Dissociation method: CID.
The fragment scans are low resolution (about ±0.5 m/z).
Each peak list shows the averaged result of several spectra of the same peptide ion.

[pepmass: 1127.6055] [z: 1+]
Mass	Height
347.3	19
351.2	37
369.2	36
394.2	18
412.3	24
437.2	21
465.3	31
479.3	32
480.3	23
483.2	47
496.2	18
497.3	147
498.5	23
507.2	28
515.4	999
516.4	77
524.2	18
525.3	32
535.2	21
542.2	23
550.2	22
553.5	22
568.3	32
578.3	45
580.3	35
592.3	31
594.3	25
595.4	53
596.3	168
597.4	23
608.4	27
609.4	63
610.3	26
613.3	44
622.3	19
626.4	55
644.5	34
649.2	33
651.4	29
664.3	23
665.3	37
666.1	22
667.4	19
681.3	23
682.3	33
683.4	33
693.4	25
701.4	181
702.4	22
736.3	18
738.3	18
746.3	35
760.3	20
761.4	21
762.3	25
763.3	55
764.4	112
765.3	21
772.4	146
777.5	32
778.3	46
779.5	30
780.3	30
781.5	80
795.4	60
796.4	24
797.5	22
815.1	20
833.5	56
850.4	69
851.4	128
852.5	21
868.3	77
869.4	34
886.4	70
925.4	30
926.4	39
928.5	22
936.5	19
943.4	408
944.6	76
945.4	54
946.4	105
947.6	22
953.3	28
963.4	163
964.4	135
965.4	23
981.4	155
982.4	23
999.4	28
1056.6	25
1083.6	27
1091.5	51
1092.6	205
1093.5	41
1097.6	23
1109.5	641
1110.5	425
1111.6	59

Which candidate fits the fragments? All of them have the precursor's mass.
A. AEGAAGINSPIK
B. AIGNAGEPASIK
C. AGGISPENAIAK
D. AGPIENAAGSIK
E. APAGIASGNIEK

Candidate B: AIGNAGEPASIK. b and y ions that find a matching peak: 3 for A, 12 for B, 6 for C, 6 for D and 4 for E.

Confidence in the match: secure, 99%
Identified fragments:
497.3 → y5-18
515.4 → y5
516.4 → y5+i
701.4 → y7
702.4 → y7+i
772.4 → y8
943.4 → y10
944.6 → y10+i
963.4 → b11-18
981.4 → b11
982.4 → b11+i
1109.5 → prec-18